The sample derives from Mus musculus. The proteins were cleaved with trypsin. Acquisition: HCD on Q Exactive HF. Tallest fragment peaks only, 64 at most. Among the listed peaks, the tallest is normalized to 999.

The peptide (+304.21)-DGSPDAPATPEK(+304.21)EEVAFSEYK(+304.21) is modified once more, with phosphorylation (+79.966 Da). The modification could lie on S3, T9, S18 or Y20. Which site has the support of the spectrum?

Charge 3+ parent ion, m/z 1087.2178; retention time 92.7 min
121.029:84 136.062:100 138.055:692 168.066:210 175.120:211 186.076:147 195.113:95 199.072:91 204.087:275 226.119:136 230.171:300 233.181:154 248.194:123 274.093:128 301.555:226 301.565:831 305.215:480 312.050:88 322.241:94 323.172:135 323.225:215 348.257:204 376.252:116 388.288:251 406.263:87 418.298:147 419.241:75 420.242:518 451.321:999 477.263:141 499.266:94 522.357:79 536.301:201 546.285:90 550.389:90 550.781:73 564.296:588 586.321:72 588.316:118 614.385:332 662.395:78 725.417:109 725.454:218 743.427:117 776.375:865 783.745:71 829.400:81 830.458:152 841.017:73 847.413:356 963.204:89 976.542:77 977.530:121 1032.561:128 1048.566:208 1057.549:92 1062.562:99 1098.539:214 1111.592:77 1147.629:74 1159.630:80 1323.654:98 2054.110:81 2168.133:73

Evidence: b3 at 564.296, b5 at 776.375 and b6 at 847.413. Fits T9. Does not fit S3. A modification at T9 accounts for y4 at 830.458, y12++ at 1032.561 and y6 at 1048.566, whereas one at S18 does not. Take y2 at 614.385, y4 at 830.458 and y6 at 1048.566: this evidence fits T9 and not Y20. It sits on T9: (+304.21)-DGSPDAPAT(+79.97)PEK(+304.21)EEVAFSEYK(+304.21).

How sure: firm
Ions assigned: 305.215 (cleaved tag), 420.242 (b1), 451.321 (y1), 477.263 (b2), 536.301 (a3), 546.285 (b3-H2O), 564.296 (b3), 614.385 (y2), 725.417 (y3-H2O), 743.427 (y3), 776.375 (b5), 829.400 (b6-H2O), 830.458 (y4), 847.413 (b6), 977.530 (y5), 1032.561 (y12++), 1048.566 (y6), 1057.549 (b15-H3PO4++), 1098.539 (b9-H3PO4), 1147.629 (y7)